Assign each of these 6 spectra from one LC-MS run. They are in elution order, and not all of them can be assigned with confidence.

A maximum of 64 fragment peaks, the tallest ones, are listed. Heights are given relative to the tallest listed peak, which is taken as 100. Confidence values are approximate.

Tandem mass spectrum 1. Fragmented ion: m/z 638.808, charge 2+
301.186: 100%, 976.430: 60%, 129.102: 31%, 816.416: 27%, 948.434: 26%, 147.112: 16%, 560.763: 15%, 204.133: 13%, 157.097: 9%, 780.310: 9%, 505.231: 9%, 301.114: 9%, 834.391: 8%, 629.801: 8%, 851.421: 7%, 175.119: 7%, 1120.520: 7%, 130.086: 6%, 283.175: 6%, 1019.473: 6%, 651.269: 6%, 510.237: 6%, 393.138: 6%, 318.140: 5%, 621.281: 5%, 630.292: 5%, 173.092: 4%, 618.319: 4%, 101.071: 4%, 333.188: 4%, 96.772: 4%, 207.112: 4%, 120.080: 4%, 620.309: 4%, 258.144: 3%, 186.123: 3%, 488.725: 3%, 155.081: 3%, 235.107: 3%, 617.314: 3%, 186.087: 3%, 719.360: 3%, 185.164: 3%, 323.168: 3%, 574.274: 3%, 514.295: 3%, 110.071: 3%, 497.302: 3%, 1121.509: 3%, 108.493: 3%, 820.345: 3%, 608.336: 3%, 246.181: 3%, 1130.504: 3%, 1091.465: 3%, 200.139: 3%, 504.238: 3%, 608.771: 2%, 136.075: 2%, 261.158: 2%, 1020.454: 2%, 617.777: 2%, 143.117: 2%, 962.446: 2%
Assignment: GVTGQADEPVPGK + a sodium ion in place of a proton (+21.982 Da) (site open)
ID confidence: 0.90
Assignments:
147.112 → y1
204.133 → y2
301.186 → y3
497.302 → y5
834.391 → y8
962.446 → y9
1019.473 → y10
510.237 → y10 2+
1120.520 → y11
560.763 → y11 2+
157.097 → b2
258.144 → b3
651.269 → b7
780.310 → b8
976.430 → b10
1130.504 → b12
130.086 → y1-NH3
186.123 → y2-H2O
283.175 → y3-H2O
608.336 → y6-H2O
129.102 → a2
948.434 → a10
629.801 → p-H2O 2+
630.292 → p-NH3 2+
155.081 → PG internal
186.087 → GQ internal
101.071 → Q immonium

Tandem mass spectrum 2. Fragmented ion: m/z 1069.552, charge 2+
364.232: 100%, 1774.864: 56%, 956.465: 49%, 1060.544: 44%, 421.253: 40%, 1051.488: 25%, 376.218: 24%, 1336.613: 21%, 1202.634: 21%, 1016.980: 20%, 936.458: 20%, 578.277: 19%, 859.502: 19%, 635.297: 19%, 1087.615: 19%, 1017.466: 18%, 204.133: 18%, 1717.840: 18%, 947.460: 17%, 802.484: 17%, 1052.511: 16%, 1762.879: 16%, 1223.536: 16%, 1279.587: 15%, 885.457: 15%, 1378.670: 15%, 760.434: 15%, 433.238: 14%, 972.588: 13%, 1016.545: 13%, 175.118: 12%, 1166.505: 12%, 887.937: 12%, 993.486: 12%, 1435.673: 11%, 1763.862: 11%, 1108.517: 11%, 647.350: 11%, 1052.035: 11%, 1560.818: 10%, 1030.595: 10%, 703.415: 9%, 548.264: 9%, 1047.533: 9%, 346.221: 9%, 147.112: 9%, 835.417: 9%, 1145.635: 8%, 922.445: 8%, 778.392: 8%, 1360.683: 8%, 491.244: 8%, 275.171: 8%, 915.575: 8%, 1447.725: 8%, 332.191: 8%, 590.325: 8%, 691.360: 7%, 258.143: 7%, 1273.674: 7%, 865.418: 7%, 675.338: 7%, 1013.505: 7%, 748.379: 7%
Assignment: LLHPE[+57.0215]LVIDDASSLSDTQK
ID confidence: 0.65
Alternative assignments: other (confidence 0.35)
Assignments:
147.112 → y1
275.171 → y2
376.218 → y3
491.244 → y4
578.277 → y5
691.360 → y6
778.392 → y7
865.418 → y8
936.458 → y9
1051.488 → y10
1166.505 → y11
1279.587 → y12
1378.670 → y13
1774.864 → y16
887.937 → y16 2+
956.465 → y17 2+
364.232 → b3
647.350 → b5
760.434 → b6
859.502 → b7
972.588 → b8
1087.615 → b9
1202.634 → b10
1273.674 → b11
1447.725 → b13
1560.818 → b14
1762.879 → b16
258.143 → y2-NH3
947.460 → y17-H2O 2+
346.221 → b3-H2O
1060.544 → p-H2O 2+

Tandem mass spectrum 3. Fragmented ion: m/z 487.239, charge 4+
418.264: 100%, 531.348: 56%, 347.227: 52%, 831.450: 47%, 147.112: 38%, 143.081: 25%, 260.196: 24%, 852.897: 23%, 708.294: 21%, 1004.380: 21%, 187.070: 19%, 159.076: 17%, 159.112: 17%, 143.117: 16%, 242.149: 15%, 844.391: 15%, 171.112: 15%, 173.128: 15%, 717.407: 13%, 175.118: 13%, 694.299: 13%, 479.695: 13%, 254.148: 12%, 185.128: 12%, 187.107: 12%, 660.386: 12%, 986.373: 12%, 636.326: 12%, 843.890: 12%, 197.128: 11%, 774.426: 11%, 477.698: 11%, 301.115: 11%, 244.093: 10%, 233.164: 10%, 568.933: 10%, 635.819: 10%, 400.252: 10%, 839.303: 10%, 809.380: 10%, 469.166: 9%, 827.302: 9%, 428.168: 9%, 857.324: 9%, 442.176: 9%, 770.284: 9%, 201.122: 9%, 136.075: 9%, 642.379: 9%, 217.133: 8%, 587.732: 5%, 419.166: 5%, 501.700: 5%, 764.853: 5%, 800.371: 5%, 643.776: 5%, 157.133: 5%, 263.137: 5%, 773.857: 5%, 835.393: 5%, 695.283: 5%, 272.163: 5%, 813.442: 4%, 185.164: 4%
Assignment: AAVSADSSGSFIGGGELASLK, carrying a sodium ion in place of a proton (+21.982 Da) at an undetermined site
ID confidence: 0.90
Assignments:
147.112 → y1
260.196 → y2
347.227 → y3
418.264 → y4
531.348 → y5
660.386 → y6
717.407 → y7
774.426 → y8
831.450 → y9
773.857 → y16 2+
809.380 → y17 2+
852.897 → y18 2+
143.081 → b2
242.149 → b3
400.252 → y4-H2O
201.122 → y4-NH3 2+
642.379 → y6-H2O
813.442 → y9-H2O
764.853 → y16-H2O 2+
800.371 → y17-H2O 2+
843.890 → y18-H2O 2+
844.391 → y18-NH3 2+
143.117 → AV-CO internal
157.133 → LA-CO internal
159.076 → SA internal
159.112 → VS-CO internal
171.112 → AV internal
185.128 → LA internal
187.070 → GE internal
187.107 → VS internal
244.093 → GGE internal
301.115 → GGGE internal

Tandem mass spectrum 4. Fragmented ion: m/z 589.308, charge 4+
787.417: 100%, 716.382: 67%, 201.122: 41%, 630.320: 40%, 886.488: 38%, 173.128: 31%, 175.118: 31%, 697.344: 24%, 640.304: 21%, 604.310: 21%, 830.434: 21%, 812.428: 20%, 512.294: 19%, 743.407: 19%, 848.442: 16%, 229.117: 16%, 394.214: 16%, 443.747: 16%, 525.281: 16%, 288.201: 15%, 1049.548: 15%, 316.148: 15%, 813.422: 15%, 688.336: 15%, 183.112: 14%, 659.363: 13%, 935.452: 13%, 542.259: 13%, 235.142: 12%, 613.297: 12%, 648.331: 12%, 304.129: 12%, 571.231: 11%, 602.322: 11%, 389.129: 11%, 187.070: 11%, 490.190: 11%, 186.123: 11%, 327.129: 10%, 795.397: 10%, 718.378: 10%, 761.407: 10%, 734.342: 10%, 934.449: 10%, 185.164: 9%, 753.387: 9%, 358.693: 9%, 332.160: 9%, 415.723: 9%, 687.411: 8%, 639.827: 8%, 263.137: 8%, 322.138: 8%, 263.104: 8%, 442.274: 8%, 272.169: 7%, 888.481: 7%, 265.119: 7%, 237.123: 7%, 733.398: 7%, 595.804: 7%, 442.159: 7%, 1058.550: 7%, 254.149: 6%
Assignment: EVYK[+57.0215]ALSIDAGTYVAGFSHLR
ID confidence: 0.40
Alternative assignments: [+57.0215]-EVYKALSIDAGTYVAGFSHLR (confidence 0.30); other (confidence 0.30)
Assignments (best match):
175.118 → y1
288.201 → y2
512.294 → y4
659.363 → y5
716.382 → y6
358.693 → y6 2+
787.417 → y7
394.214 → y7 2+
886.488 → y8
443.747 → y8 2+
1049.548 → y9
525.281 → y9 2+
604.310 → y11 2+
639.827 → y12 2+
697.344 → y13 2+
229.117 → b2
648.331 → b5
761.407 → b6
848.442 → b7
595.804 → y11-NH3 2+
688.336 → y13-H2O 2+
630.320 → b5-H2O
743.407 → b6-H2O
830.434 → b7-H2O
415.723 → b7-H2O 2+
1058.550 → b9-H2O
201.122 → a2
187.070 → DA internal
235.142 → VY-CO internal
237.123 → TY-CO internal
263.137 → VY internal
265.119 → TY internal
304.129 → GTY-H2O internal
316.148 → SID internal
322.138 → GTY internal

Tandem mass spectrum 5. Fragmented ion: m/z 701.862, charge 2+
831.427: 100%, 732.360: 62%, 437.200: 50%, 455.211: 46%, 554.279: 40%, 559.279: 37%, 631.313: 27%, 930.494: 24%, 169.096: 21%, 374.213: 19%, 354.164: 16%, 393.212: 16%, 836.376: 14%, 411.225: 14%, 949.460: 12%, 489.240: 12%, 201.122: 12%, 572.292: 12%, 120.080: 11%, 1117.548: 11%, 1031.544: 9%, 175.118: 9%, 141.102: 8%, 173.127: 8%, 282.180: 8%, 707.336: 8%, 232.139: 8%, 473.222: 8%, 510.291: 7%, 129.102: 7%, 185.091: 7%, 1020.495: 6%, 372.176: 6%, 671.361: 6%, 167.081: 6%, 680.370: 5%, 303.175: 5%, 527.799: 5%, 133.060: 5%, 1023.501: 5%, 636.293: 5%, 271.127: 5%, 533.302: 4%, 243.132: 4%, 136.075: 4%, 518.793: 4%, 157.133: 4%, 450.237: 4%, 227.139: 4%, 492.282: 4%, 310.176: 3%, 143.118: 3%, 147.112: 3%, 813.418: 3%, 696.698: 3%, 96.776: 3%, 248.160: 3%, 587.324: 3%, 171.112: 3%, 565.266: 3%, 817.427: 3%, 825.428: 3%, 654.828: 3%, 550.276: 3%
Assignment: not identified

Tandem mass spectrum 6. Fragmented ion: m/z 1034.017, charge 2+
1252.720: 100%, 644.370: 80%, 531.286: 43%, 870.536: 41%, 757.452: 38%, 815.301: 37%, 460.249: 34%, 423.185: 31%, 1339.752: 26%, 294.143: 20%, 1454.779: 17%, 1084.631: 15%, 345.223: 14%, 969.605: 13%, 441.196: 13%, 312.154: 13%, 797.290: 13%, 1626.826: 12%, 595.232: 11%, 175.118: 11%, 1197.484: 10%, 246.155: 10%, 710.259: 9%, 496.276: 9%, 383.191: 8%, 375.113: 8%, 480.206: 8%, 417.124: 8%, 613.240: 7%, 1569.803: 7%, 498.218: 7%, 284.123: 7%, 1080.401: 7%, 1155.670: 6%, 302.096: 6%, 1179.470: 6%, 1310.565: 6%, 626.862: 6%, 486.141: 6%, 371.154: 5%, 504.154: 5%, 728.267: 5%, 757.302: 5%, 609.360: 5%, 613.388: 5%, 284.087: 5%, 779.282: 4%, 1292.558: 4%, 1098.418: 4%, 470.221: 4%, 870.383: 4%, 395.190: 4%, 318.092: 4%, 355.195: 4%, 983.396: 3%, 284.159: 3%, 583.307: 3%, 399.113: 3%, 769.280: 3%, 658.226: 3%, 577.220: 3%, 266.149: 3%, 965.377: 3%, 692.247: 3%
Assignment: LN[-17.0265]TEGDDSPADVLILADVAR
ID confidence: 0.70
Alternative assignments: other (confidence 0.30)
Assignments:
175.118 → y1
246.155 → y2
345.223 → y3
460.249 → y4
531.286 → y5
644.370 → y6
757.452 → y7
870.536 → y8
969.605 → y9
1084.631 → y10
1155.670 → y11
1252.720 → y12
626.862 → y12 2+
1339.752 → y13
1454.779 → y14
1569.803 → y15
1626.826 → y16
312.154 → b3
441.196 → b4
498.218 → b5
613.240 → b6
728.267 → b7
815.301 → b8
983.396 → b10
1098.418 → b11
1197.484 → b12
1310.565 → b13
294.143 → b3-H2O
423.185 → b4-H2O
480.206 → b5-H2O
595.232 → b6-H2O
710.259 → b7-H2O
797.290 → b8-H2O
965.377 → b10-H2O
1080.401 → b11-H2O
1179.470 → b12-H2O
1292.558 → b13-H2O
284.159 → a3
470.221 → a5
284.087 → EGD-H2O internal
284.123 → PAD internal
302.096 → EGD internal
318.092 → DDS internal
371.154 → DSPA internal
375.113 → GDDS internal
383.191 → PADV internal
417.124 → EGDD internal
496.276 → PADVL internal
609.360 → PADVLI internal

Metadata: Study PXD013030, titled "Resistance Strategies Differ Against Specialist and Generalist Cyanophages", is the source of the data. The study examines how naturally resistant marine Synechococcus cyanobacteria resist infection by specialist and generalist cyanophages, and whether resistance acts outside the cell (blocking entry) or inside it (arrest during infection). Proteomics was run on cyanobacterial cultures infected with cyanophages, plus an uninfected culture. The sample: organism: Synechococcus; treatment: cyanophage infection. Proteins were proteolysed with trypsin. Instrument and fragmentation method: Q Exactive, HCD.